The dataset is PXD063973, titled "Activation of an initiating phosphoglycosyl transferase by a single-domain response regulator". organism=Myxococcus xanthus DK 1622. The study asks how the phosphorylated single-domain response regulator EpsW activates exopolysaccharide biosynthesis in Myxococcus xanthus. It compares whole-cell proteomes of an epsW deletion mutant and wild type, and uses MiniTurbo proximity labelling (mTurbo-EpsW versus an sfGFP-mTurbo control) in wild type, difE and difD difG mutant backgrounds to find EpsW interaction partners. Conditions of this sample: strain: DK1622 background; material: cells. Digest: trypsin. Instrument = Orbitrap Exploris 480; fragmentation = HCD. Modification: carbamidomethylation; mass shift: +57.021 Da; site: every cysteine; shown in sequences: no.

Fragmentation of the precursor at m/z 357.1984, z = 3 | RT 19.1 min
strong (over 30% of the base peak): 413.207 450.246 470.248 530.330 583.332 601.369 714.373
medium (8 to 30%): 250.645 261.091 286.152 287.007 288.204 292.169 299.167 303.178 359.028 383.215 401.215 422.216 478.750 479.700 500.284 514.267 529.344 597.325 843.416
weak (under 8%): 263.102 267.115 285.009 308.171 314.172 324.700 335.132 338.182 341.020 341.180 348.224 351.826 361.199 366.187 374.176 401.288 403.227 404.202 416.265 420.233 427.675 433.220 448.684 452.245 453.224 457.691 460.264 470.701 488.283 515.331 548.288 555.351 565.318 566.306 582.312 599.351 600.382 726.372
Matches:
#1 LIEMLSHAR	0.99
Modifications: none; Formula: C46H80N14O13S; Precursor mass error: -1.5 ppm; Matched intensity: 40%; Backbone bonds with an ion: 6 of 8; Neutral mass: 1068.573 Da; Residues whose order the peaks leave open: H7-R9
Matched peaks: y4 at 470.248 | y5 at 583.332 | y7-H2O++ at 413.207 | y6 at 714.373 | y3 at 383.215 | y7 at 843.416 | y5++ at 292.169 | y7++ at 422.216 | y8++ at 478.750 | y5-H2O at 565.318 | int IEM at 374.176 | y4-NH3 at 453.224 | int LSH at 338.182 | y5-NH3 at 566.306 | y3-NH3 at 366.187